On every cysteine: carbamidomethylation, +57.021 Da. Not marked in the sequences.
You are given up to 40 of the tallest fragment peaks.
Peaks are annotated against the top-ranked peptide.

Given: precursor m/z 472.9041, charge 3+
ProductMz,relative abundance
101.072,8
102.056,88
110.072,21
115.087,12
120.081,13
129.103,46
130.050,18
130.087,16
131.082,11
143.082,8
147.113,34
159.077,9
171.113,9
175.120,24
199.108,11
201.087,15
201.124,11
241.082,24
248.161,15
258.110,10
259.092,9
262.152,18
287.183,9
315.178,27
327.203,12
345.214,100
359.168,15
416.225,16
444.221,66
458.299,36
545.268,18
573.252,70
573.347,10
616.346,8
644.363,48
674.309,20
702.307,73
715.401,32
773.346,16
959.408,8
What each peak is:
- y(1) +K, 147.113
- y(2) +T, 248.161
- y(3) +P, 345.214
- y(4) +L, 458.299
- y(6) +AD, 644.363
- y(7) +A, 715.401
- b(3) +RSA, 315.178
- b(4) +E, 444.221
- b(6) +EE, 702.307
- b(7) +A, 773.346
- b(9) +AD, 959.408
- y(1)-H2O, 129.103
- y(1)-NH3, 130.087
- y(3)-H2O, 327.203
- a(3), 287.183
- a(4), 416.225
- a(6), 674.309
- int AA-CO, 115.087
- int SA-CO, 131.082
- int AA, 143.082
- int SA, 159.077
- int PT-CO, 171.113
- int PT, 199.108
- int AE, 201.087
- int EE-H2O, 241.082
- int AAD, 258.110
- int EE, 259.092
- immonium E, 102.056
Matches:
- RSAEEEAADLPTK: very high
Modified residues: none
Chemical formula: C58H97N17O24
Calculated mass: 1415.6892 Da
Cleavages seen: 8 of 12
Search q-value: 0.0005
Taxon: Homo sapiens

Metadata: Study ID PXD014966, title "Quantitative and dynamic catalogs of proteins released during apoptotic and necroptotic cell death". The sample was sourced from Homo sapiens. Experimental condition: treatment: vehicle (DMSO); time: 7 h; method: label-free. enzyme=trypsin. MS2 fragmentation method: HCD.